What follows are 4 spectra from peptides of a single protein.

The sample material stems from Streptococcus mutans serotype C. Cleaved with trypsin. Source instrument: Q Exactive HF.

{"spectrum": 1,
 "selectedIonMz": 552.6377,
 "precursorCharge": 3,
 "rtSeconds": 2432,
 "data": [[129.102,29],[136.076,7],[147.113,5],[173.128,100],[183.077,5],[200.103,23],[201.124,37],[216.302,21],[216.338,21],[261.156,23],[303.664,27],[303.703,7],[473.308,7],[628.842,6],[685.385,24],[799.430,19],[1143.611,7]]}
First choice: SLAQIDTKNPDLVNK, firm, 99%
Peak identities:
ion	m/z
y1	147.113
y2	261.156
y4	473.308
y6	685.385
y7	799.430
y10	1143.611
y11²⁺	628.842
b2	201.124
y1-H2O	129.102
a2	173.128
AQ internal	200.103

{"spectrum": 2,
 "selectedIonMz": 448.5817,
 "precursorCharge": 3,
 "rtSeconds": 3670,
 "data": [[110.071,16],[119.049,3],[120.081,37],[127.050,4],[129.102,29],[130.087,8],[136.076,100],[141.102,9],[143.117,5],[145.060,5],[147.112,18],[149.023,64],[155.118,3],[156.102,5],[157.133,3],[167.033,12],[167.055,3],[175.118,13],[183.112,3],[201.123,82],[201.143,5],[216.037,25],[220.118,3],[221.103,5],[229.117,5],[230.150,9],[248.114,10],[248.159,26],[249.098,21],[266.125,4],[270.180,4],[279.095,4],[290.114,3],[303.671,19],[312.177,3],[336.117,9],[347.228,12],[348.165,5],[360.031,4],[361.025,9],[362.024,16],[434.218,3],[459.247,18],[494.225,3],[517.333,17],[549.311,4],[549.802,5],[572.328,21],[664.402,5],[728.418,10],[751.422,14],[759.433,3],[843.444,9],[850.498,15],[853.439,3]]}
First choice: DIQHVSFGLVTK, firm, 99%
Peak identities:
ion	m/z
y1	147.112
y2	248.159
y3	347.228
y5	517.333
y6	664.402
y7	751.422
y8	850.498
b2	229.117
y1-H2O	129.102
y1-NH3	130.087
y2-H2O	230.150
y10-H2O²⁺	549.311
y10-NH3²⁺	549.802
a2	201.123
GLV internal	270.180
Imm-H	110.071
Imm-F	120.081

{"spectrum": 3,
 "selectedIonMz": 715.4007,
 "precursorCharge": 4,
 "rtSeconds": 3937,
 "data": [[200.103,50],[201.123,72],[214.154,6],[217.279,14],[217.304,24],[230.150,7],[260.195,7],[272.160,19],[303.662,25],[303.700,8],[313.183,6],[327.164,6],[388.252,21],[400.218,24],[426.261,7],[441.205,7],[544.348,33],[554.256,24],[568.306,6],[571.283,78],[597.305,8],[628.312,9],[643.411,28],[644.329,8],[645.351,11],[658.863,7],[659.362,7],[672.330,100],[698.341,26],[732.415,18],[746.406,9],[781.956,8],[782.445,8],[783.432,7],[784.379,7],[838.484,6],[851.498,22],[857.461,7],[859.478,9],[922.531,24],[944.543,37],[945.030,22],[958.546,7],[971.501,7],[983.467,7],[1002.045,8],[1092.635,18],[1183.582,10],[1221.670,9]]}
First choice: SLAQIDTKNPDLVNKEAVAHAVGVGAIK, firm, 99%
Peak identities:
ion	m/z
y2	260.195
y4	388.252
y6	544.348
y7	643.411
y9	851.498
y9²⁺	426.261
y10	922.531
y12	1092.635
y15²⁺	732.415
y16²⁺	781.956
y17²⁺	838.484
y19²⁺	944.543
b2	201.123
b3	272.160
b4	400.218
b8	857.461
b9	971.501
b11	1183.582
y24-NH3²⁺	1221.670
b14-H2O²⁺	746.406
AQ internal	200.103
TK internal	230.150
LAQ internal	313.183

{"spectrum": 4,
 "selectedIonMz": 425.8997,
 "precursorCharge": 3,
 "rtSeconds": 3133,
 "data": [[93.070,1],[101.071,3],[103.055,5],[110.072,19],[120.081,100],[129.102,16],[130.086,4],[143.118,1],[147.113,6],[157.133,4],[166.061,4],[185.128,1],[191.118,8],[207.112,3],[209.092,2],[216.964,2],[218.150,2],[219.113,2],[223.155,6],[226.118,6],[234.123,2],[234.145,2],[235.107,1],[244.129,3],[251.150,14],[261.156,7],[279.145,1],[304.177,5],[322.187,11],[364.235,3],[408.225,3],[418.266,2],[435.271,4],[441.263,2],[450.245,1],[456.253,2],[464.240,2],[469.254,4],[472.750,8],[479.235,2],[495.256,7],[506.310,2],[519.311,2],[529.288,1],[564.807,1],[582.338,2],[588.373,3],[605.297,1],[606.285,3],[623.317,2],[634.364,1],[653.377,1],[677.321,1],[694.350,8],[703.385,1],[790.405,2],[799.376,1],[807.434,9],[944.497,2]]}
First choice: FAIHLAQSFNK, firm, 99%
Peak identities:
ion	m/z
y1	147.113
y2	261.156
y3	408.225
y4	495.256
y5	623.317
y6	694.350
y7	807.434
y8	944.497
y8²⁺	472.750
y9²⁺	529.288
y10²⁺	564.807
b2	219.113
b4	469.254
b5	582.338
b6	653.377
y1-H2O	129.102
y1-NH3	130.086
y2-NH3	244.129
y5-H2O	605.297
y5-NH3	606.285
y6-NH3	677.321
y7-NH3	790.405
y8-NH3²⁺	464.240
a2	191.118
a4	441.263
AI-CO internal	157.133
AI internal	185.128
SF-CO internal	207.112
IH-CO internal	223.155
SF internal	235.107
IH internal	251.150
AIH internal	322.187
IHL internal	364.235
AIHL internal	435.271
HLAQ internal	450.245
Imm-Q	101.071
Imm-H	110.072
Imm-F	120.081

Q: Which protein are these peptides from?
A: Arginine--tRNA ligase (argS, Q8DRW2).

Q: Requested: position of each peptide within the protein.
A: DIQHVSFGLVTK (356-367), SLAQIDTKNPDLVNK (393-407), SLAQIDTKNPDLVNKEAVAHAVGVGAIK (393-420), FAIHLAQSFNK (510-520).

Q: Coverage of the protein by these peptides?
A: Residue count: 51 covered of 563 total (9%).